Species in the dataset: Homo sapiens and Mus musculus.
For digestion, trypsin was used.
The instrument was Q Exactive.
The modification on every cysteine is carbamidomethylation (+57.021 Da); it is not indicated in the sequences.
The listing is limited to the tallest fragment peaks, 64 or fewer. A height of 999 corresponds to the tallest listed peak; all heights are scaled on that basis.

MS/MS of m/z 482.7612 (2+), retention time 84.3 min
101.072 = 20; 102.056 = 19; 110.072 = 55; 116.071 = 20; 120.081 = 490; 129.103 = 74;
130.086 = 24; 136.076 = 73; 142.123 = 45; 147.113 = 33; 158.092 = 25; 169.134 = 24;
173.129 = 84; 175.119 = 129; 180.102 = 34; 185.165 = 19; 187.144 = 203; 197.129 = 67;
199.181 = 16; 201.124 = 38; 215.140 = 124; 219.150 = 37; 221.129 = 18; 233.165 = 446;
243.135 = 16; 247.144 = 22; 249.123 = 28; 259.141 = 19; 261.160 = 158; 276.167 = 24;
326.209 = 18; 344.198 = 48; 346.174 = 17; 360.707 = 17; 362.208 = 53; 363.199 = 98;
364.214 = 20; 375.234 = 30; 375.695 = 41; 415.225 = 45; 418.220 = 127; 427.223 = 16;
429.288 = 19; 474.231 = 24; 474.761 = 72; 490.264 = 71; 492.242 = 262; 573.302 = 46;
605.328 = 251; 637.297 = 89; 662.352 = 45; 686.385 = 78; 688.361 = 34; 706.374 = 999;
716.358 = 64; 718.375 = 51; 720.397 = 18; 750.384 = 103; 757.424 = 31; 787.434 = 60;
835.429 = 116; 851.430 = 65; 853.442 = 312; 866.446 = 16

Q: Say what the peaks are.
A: a2 = 187.144; y1 = 175.119; b2 = 215.140; y6 = 750.384; y5 = 637.297; y6-64 = 686.385; y4 = 490.264; b2-18 = 197.129; y7 = 851.430; y7-64 = 787.434; y5-64 = 573.302; y6^2 = 375.695; y3 = 375.234; y1-17 = 158.092; y2 = 276.167; y2-17 = 259.141

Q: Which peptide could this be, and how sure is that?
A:
* ITLM[+15.9949]DVTR - 0.99

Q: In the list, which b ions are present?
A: b2.

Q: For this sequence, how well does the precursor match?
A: The computed m/z is 482.7602; the error is therefore +2.0 ppm.

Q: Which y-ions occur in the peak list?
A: y1, y2, y3, y4, y5, y6 and y7.

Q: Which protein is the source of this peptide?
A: Titin (TTN, Q8WZ42, Homo sapiens), residues 22982 to 22989.